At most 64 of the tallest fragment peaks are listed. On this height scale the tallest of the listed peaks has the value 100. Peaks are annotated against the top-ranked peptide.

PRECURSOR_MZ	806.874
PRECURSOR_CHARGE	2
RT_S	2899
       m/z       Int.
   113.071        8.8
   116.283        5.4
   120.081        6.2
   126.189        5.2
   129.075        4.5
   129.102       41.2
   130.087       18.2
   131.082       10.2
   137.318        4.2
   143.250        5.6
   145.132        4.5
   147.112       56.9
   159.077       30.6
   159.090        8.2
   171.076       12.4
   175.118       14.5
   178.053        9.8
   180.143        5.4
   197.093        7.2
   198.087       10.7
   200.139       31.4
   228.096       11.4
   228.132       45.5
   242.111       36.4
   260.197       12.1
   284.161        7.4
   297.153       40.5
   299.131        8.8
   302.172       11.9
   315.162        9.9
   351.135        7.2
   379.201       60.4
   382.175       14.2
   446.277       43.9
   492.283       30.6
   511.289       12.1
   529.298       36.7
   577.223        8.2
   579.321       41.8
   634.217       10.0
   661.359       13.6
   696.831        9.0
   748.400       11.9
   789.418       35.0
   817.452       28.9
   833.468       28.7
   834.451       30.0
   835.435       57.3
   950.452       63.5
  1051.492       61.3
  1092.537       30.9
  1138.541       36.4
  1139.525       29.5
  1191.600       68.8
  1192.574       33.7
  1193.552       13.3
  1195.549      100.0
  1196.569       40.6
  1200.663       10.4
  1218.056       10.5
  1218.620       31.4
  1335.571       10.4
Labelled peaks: 129.102 -> y1-H2O | 130.087 -> y1-NH3 | 131.082 -> a2 | 147.112 -> y1 | 159.077 -> b2 | 159.090 -> Imm-W | 242.111 -> b3-H2O | 260.197 -> y2 | 299.131 -> b4-H2O | 446.277 -> y3 | 661.359 -> y5 | 748.400 -> y6 | 835.435 -> y7 | 950.452 -> y8 | 1051.492 -> y9 | 1138.541 -> y10 | 1195.549 -> y11 | 1335.571 -> b14-H2O
Shortlist:
1. ASTGTGSTDSSSQWLK: 99%
Formula: C66H105N19O28
Calculated mass: 1611.7376 Da
Explained intensity: 41%
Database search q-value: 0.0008
Measured neutral mass: 1611.733 Da
Order not fixed by the main ion series: A1-S2, T3-T5, S12-Q13

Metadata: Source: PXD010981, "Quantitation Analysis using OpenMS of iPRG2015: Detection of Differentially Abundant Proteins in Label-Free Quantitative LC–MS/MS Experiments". Sample organism: Saccharomyces cerevisiae. Sample details: strain: S288c (ATCC 204508); material: tryptic digest of whole cells with spiked-in protein digests; spike-in mixture: sample 1. Protein digestion was performed with trypsin. Setup: Q Exactive, HCD.